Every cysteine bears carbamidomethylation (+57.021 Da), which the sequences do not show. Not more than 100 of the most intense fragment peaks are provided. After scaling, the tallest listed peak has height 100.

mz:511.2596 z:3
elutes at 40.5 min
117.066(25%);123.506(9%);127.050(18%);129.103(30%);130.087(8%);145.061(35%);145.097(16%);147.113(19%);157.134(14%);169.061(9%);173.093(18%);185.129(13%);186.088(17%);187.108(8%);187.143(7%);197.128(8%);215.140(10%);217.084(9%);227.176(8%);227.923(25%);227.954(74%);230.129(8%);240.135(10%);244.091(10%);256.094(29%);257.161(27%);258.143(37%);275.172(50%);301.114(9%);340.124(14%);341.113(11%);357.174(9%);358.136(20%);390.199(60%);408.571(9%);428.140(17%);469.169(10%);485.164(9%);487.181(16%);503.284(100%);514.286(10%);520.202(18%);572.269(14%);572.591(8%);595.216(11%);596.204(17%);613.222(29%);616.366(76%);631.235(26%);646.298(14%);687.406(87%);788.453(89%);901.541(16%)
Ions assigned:
  147.113 y_1+ +K
  275.172 y_2+ +Q
  390.199 y_3+ +D
  503.284 y_4+ +L
  616.366 y_5+ +I
  687.406 y_6+ +A
  788.453 y_7+ +T
  901.541 y_8+ +I
  145.061 b_2+ +GS
  631.235 b_7+
  129.103 y_1-H2O+
  130.087 y_1-NH3+
  257.161 y_2-H2O+
  258.143 y_2-NH3+
  127.050 b_2-H2O+
  256.094 b_3-H2O+
  428.140 b_5-H2O+
  485.164 b_6-H2O+
  613.222 b_7-H2O+
  117.066 a_2+
  145.097 int(TA-CO)
  157.134 int(AI-CO)
  173.093 int(TA)
  185.129 int(AI)
  186.088 int(GQ)
  187.143 int(IT-CO)
  197.128 int(IT-H2O)
  215.140 int(IT)
  217.084 int(SE)
  227.176 int(IL)
  244.091 int(DQ)
  301.114 int(DGQ)
  358.136 int(GDGQ)
Putative IDs:
* GSEGDGQITAILDQK	99%
PTMs: none
Molecular formula: C63H106N18O26
Calculated monoisotopic mass: 1530.7526 Da
Precursor error: +2.9 ppm
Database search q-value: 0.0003
Order not fixed by the main ion series: G1-S2, E3-Q7

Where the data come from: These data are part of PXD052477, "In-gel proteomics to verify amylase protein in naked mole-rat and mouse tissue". The study covers Mus musculus and Heterocephalus glaber. The study asks how naked mole-rat hearts handle glycogen under anoxia and whether amylase protein is present in naked mole-rat and mouse organs. Heart, liver and brain homogenates from both species were separated by SDS-PAGE, and bands in the expected amylase size ranges were excised and analysed by proteomics to verify amylase. The sample: extract: in-gel tryptic digest. Enzymatic digestion was performed using trypsin. Instrument = Orbitrap Exploris 480; fragmentation = HCD.